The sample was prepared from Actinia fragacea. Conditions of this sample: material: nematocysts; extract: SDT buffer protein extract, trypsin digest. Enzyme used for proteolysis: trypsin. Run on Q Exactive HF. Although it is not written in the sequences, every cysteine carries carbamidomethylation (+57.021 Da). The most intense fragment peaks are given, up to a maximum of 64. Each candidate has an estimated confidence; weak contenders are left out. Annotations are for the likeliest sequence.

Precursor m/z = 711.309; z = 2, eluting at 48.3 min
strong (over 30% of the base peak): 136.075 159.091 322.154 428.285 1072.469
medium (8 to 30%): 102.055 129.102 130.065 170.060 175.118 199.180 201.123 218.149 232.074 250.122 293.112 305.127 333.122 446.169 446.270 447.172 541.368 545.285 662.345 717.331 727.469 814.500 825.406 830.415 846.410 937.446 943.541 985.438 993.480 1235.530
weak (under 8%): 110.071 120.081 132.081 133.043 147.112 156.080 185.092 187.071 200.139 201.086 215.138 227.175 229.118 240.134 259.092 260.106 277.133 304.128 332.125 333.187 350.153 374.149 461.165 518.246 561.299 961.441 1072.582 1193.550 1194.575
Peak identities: 175.118 -> y1; 333.187 -> y3; 446.270 -> y4; 561.299 -> y5; 662.345 -> y6; 825.406 -> y7; 985.438 -> y8; 1072.469 -> y9; 1235.530 -> y10; 350.153 -> b2; 322.154 -> a2; 201.123 -> DL-CO internal; 229.118 -> DL internal; 133.043 -> immonium C(cam); 136.075 -> immonium Y; 159.091 -> immonium W
Peptide call: WYSCYTDLASR, 99%
Monoisotopic mass: 1420.6082 Da
Share of listed intensity explained: 45%
Order taken from the database: A9-S10
Looks chimeric with: EGYEESSVLPLAK, charge 2, m/z 711.36; its peaks: 147.112 -> y1; 187.071 -> b2; 218.149 -> y2; 428.285 -> y4; 541.368 -> y5; 727.469 -> y7; 814.500 -> y8; 943.541 -> y9; 1072.582 -> y10